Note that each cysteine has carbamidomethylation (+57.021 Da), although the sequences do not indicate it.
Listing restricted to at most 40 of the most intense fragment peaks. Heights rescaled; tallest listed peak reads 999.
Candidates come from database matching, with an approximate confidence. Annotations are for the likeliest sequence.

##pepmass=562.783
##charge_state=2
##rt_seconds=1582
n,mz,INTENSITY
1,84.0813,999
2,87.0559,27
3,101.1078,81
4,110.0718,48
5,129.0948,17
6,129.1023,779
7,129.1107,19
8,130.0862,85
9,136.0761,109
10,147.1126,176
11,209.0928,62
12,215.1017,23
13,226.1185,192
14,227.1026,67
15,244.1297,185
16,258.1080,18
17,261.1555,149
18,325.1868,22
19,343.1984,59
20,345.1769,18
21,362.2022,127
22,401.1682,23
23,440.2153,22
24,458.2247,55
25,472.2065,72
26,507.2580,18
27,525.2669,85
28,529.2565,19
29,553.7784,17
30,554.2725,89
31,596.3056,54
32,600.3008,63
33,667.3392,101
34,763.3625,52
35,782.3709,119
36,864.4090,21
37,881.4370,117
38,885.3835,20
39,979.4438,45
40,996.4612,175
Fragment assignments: 147.11 y1 +K | 261.16 y2 +N | 362.20 y3 +T | 525.27 y4 +Y | 596.31 y5 +A | 667.34 y6 +A | 782.37 y7 +D | 881.44 y8 +V | 996.46 y9 +D | 244.13 b2 +KD | 343.20 b3 +V | 458.22 b4 +D | 529.26 b5 +A | 600.30 b6 +A | 763.36 b7 +Y | 864.41 b8 +T | 129.10 y1-H2O | 130.09 y1-NH3 | 345.18 y3-NH3 | 507.26 y4-H2O | 979.44 y9-NH3 | 226.12 b2-H2O | 227.10 b2-NH3 | 325.19 b3-H2O | 440.22 b4-H2O | 101.11 a1 | 553.78 parent-H2O++ | 554.27 parent-NH3++ | 215.10 int. DV | 258.11 int. DAA | 401.17 int. DVDA | 84.08 immonium K-NH3 | 87.06 immonium N | 136.08 immonium Y
Ranking: {"KDVDAAYTNK": 0.99}
PTMs: none
Theoretical neutral mass: 1123.5510 Da
Explained intensity: 95%
Residues whose order the peaks leave open: none

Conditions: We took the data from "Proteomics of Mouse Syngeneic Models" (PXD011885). Species of origin: Mus musculus. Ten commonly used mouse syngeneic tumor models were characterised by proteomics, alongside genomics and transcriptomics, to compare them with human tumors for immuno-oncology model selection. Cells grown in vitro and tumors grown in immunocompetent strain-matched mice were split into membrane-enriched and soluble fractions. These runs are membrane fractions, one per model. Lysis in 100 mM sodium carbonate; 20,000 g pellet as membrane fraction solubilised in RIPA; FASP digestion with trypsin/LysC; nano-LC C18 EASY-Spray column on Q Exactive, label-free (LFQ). Conditions of this sample: strain: 4T1; tumor type: breast cancer; extract: membrane-enriched fraction. Proteolysis: trypsin. Spectra from Q Exactive, fragmentation method HCD.